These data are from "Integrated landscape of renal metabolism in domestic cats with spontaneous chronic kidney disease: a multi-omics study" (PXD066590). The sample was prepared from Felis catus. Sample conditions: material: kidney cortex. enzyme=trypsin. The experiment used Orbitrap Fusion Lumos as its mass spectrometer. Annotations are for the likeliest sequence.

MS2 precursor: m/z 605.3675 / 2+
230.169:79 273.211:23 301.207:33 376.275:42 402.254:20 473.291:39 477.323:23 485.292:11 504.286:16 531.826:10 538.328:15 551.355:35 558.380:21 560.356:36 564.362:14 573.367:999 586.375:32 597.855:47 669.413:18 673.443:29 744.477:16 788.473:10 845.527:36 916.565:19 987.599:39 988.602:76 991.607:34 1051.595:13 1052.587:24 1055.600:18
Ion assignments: 230.169 [cleaved tag], 273.211 [a1], 301.207 [b1], 376.275 [y1], 402.254 [b2], 473.291 [b3], 477.323 [y2], 558.380 [a4], 560.356 [y3-CH4SO], 573.367 [precursor-CH4SO++], 586.375 [b4], 669.413 [b5-CH4SO], 673.443 [y4-CH4SO], 744.477 [y5-CH4SO], 845.527 [y6-CH4SO]
Rank 1: [+229.1629]-ATALM[+15.9949]TK[+229.1629]
Assignment confidence: high
Precursor mass error: +0.0 ppm
Cleavages seen: 6 of 6
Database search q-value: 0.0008
Organism: Felis catus
Measured neutral mass: 1208.720 Da
Residues the ladder does not order: none